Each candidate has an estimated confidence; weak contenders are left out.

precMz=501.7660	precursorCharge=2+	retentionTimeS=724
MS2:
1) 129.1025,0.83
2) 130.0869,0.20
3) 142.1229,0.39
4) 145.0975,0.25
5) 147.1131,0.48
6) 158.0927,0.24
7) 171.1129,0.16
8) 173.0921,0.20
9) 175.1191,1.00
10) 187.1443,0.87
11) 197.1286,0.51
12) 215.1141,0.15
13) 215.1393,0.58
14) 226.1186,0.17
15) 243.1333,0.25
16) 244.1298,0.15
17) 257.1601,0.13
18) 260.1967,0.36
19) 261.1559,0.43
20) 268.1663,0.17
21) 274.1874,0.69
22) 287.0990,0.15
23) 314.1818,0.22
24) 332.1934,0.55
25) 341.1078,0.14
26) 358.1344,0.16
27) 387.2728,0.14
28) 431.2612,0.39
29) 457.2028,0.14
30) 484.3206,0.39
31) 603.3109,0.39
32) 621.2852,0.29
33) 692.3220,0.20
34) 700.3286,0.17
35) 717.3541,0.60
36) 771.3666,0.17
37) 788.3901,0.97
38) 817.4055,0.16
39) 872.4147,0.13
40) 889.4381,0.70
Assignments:
  129.1025 y1-H2O
  130.0869 y1-NH3
  145.0975 TA-CO internal
  147.1131 y1
  171.1129 VA internal
  173.0921 TA internal
  187.1443 a2
  197.1286 b2-H2O
  215.1393 b2
  244.1298 y2-NH3
  261.1559 y2
  268.1663 b3-H2O
  287.0990 NGD internal
  314.1818 y3-H2O
  332.1934 y3
  358.1344 ANGD internal
  431.2612 y4
  603.3109 y6
  700.3286 y7-NH3
  717.3541 y7
  771.3666 y8-NH3
  788.3901 y8
  872.4147 y9-NH3
  889.4381 y9
Shortlist:
  ITANGDVANK (confidence 0.99)
Chemical formula: C41H71N13O16; Calculated mass: 1001.5142 Da; Bond coverage: 8 of 9; Residues the ladder does not order: G5-D6

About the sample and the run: The biological material was derived from Moorella thermoacetica ATCC 39073. The peptides come from proteins digested with trypsin. Acquisition details: instrument Orbitrap Fusion Lumos, fragmentation HCD.